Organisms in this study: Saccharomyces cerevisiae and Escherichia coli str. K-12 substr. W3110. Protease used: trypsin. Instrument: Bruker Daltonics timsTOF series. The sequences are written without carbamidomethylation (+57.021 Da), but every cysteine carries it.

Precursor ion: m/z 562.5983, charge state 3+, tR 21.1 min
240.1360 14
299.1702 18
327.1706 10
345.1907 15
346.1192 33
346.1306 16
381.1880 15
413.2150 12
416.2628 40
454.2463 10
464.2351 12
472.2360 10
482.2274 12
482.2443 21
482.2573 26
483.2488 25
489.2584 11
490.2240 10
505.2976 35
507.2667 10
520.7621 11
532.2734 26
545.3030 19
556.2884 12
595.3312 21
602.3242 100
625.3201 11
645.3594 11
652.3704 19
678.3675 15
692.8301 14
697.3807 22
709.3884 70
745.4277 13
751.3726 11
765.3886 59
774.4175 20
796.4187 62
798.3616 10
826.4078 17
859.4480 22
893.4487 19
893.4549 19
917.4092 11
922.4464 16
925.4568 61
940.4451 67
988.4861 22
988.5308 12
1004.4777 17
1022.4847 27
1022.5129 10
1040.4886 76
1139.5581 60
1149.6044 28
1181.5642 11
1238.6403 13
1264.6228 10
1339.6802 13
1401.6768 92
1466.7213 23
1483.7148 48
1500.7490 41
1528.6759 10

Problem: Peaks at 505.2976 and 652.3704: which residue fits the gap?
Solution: Peak-to-peak difference 147.0728; matches phenylalanine (F), residue mass 147.0684.

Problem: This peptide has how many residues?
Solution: Its length is 16 residues.

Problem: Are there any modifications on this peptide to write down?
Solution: The answer is no.

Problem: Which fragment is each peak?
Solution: 505.2976 = y(4); 652.3704 = y(5) +F; 709.3884 = y(6) +G; 796.4187 = y(7) +S; 925.4568 = y(8) +E; 1040.4886 = y(9) +D; 1139.5581 = y(10) +V; 1238.6403 = y(11) +V; 1339.6802 = y(12) +T; 1483.7148 = y(14) +SG; 1022.4847 = y(9)-H2O; 1466.7213 = y(14)-NH3

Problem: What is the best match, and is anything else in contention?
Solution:
1. DSSGTVVDESGFTKEK (99%)

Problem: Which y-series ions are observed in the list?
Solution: y4, y5, y6, y7, y8, y9, y10, y11, y12 and y14.